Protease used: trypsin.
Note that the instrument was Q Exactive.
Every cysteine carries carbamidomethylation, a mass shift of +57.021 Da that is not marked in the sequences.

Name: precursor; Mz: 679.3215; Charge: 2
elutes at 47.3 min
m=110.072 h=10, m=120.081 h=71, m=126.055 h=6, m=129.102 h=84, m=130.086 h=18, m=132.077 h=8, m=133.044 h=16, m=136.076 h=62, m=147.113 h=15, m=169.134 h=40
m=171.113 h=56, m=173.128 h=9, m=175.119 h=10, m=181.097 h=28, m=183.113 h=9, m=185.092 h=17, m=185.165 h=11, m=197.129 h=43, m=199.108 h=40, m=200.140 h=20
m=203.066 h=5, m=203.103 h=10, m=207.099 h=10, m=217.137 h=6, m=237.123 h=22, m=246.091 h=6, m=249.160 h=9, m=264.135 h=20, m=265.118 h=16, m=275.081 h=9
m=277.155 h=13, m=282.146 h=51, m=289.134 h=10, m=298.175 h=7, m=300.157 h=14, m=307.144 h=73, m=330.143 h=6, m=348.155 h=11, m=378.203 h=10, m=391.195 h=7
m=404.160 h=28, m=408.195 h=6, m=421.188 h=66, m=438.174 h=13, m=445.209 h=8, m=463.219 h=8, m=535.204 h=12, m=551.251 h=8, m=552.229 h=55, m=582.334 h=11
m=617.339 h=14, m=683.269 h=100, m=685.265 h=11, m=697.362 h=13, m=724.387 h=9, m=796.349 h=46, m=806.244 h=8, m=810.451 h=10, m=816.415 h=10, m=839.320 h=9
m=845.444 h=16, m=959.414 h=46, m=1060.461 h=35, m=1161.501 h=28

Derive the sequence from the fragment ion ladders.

The neutral mass is 1356.628 Da for the 2+ precursor at m/z 679.3215.

y series, read from the C-terminus, starting from water plus a proton (19.018):
y1 147.113: +128.095 = K
y2 307.144: +160.031 = C(+57.02)
y3 421.188: +114.044 = N
y4 552.229: +131.041 = M
y5 683.269: +131.040 = M
y6 796.349: +113.080 = L/I
y7 959.414: +163.065 = Y
y8 1060.461: +101.047 = T
y9 1161.501: +101.040 = T
Subtract the last y ion from the whole peptide (MH+): 196.13 = a gap that fits P + V (order open)

b fragments, read from the N-terminus, starting with one proton (1.007):
b2 197.129: +196.122 = a gap that fits P + V (order open)
b3 298.175: +101.046 = T

Combined: [196.122 Da]TTYLMMNCK. These steps give only the mass of each gap. L = Leu or Ile.

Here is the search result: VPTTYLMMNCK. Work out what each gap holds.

VP accounts for the 196.122 gap (calc. 196.121).
The whole peptide comes to 1356.624 Da, against 1356.628 measured.

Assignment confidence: very high
Peak annotations:
147.113: y1
307.144: y2
421.188: y3
552.229: y4
683.269: y5
796.349: y6
959.414: y7
1060.461: y8
1161.501: y9
197.129: b2
298.175: b3
129.102: y1-H2O
130.086: y1-NH3
289.134: y2-H2O
404.160: y3-NH3
535.204: y4-NH3
169.134: a2
171.113: int PT-CO
181.097: int PT-H2O
185.092: int TT-H2O
199.108: int PT
203.103: int TT
237.123: int TY-CO
246.091: int MN
249.160: int YL-CO
265.118: int TY
275.081: int NC
277.155: int YL
282.146: int PTT-H2O
300.157: int PTT
378.203: int TYL
408.195: int YLM
463.219: int PTTY
133.044: C(cam) immonium
136.076: Y immonium